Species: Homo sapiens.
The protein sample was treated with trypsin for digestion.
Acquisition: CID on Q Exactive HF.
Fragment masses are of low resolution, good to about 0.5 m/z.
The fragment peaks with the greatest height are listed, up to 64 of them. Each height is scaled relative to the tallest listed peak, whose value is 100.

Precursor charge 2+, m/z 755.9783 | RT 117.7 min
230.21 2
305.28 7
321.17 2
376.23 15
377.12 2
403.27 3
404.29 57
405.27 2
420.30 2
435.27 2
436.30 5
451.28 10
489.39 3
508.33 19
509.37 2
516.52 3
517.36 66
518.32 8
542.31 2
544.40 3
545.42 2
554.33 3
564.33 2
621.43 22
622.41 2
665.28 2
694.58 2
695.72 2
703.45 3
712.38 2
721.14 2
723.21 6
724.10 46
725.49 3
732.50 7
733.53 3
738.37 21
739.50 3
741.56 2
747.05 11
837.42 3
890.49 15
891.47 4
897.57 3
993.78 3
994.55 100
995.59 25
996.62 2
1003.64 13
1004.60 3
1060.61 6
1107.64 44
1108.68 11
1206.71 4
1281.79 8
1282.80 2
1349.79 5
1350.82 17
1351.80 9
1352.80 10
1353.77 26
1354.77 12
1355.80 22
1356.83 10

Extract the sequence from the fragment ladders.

The precursor has m/z 755.9783 and charge 2+, which gives a neutral mass of 1509.942 Da.

Reading from the C-terminal end, the y series starts at water plus a proton (19.018):
y1 451.28: +432.26 = K(+304.21)
y2 508.33: +57.05 = G
y3 621.43: +113.10 = L/I
y5 897.57: +276.14 = perhaps E + F, or E + M(+15.99), or L/I + Y (order unknown)
y6 994.55: +96.98 = P
y7 1107.64: +113.09 = L/I
Interval from the last y ion to the full peptide (MH+): 403.31 = V with the terminal +304.21

The b-ion series, read from the N-terminus, with a start of 1.007 (one proton):
b1 404.29: +403.28 = V with the terminal +304.21
b2 517.36: +113.07 = L/I
b(n) 890.49: +373.13 = an unassigned stretch
b(n) 1003.64: +113.15 = L/I
b(n) 1060.61: +56.97 = G
Difference between MH+ less water and the last b ion: 432.33 = K(+304.21)

Partial sequence: (+304.21)-VLP<gap 276.14>LGK(+304.21). Leu and Ile weigh the same, so both are written L.

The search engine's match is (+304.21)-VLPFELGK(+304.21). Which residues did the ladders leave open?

The gap of 276.14 is FE, calculated 276.111.
Calculated mass 1509.942 Da; observed 1509.942 Da.

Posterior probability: 0.99
Ion assignments:
- a1, 376.23
- b1, 404.29
- b1 M+1, 405.27
- y1, 451.28
- a2, 489.39
- y2, 508.33
- y2 M+1, 509.37
- b2, 517.36
- b2 M+1, 518.32
- y7(2+), 554.33
- y3, 621.43
- y3 M+1, 622.41
- y4-H2O, 732.50
- y4-H2O M+1, 733.53
- precursor-H2O(2+), 747.05
- b5, 890.49
- b5 M+1, 891.47
- y5, 897.57
- y6, 994.55
- y6 M+1, 995.59
- b6, 1003.64
- b6 M+1, 1004.60
- b7, 1060.61
- y7, 1107.64
- y7 M+1, 1108.68